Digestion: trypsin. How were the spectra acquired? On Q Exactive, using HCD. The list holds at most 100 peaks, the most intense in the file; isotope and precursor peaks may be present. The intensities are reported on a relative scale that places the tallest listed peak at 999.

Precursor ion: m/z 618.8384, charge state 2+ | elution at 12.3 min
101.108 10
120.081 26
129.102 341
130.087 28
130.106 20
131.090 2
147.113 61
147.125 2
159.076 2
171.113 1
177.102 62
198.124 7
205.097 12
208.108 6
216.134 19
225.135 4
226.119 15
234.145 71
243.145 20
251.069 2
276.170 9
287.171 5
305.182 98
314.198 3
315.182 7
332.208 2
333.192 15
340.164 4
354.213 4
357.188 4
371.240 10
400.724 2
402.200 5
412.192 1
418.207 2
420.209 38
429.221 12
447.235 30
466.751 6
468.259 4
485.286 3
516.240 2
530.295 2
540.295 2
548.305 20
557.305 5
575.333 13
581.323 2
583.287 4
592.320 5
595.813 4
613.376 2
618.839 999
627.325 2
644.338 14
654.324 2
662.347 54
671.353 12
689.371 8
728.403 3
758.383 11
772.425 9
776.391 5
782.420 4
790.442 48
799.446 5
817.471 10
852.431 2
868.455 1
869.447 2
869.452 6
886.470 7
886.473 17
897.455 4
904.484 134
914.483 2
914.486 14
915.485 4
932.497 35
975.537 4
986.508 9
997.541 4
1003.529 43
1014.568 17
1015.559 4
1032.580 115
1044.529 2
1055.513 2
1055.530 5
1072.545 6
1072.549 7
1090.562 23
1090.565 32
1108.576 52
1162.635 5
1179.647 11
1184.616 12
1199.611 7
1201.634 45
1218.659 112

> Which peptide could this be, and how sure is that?
  GFKNKNKDASK (prob. 99%)

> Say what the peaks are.
K immonium	101.11
F immonium	120.08
y1-H2O	129.10
y1-NH3	130.09
y1-H2O isotope	130.11
y1-NH3 isotope	131.09
y1	147.11
int. AS	159.08
a2	177.10
b2	205.10
y2-H2O	216.13
y2	234.15
int. KN	243.15
int. FK	276.17
y3-H2O	287.17
y3	305.18
b3-H2O	315.18
b3	333.19
int. NKN	357.19
int. KNK	371.24
b7-NH3 2+	400.72
y4-H2O	402.20
y4	420.21
b4-H2O	429.22
b4	447.24
b8 2+	466.75
int. KNKN	485.29
y5-H2O	530.30
y5	548.31
b5	575.33
y10-H2O 2+	581.32
precursor 2+	618.84
y6-H2O	644.34
y6	662.35
b6	689.37
y7-H2O	772.43
y7	790.44
b7	817.47
y8-H2O	886.47
y8	904.48
b8-H2O	914.49
b8-H2O isotope	915.49
b8	932.50
a9	975.54
b9-NH3	986.51
b9	1003.53
y9-H2O	1014.57
y9-NH3	1015.56
y9	1032.58
b10-H2O	1072.55
b10	1090.57
y10	1179.65

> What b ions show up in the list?
b2, b3, b4, b5, b6, b7, b8, b9 and b10.